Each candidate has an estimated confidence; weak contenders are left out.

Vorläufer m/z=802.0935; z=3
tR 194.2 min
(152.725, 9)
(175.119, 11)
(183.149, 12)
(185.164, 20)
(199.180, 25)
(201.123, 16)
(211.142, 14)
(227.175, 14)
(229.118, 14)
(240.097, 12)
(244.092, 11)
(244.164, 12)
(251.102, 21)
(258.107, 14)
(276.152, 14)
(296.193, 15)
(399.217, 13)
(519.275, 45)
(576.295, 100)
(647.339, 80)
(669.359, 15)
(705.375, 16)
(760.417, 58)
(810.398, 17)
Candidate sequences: {"ILSYLDIAQQEGAELLAGGSVEK": 0.90}
Modifications: none
Formula: C106H174N26O37
Mass error: +2.2 ppm
Bond coverage: 7 of 22
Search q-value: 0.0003
Neutral mass: 2403.259 Da
Ions assigned: 199.18: a2, 201.12: int. LS, 227.18: b2, 229.12: int. LD, 240.10: int. QE-H2O, 251.10: int. SY, 258.11: int. QE, 276.15: y2, 296.19: b3-H2O, 519.28: y5, 576.30: y6, 647.34: y7, 705.38: b6, 760.42: y8

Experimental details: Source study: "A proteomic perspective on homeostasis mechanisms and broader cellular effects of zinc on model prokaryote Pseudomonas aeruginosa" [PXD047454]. Sampled organism(s): Pseudomonas aeruginosa PAO1. Sample conditions: material: cells; medium: M9 minimal medium; time: 16 h (mid-log phase). Enzymatic digestion was performed using trypsin. Instrument used: Q Exactive.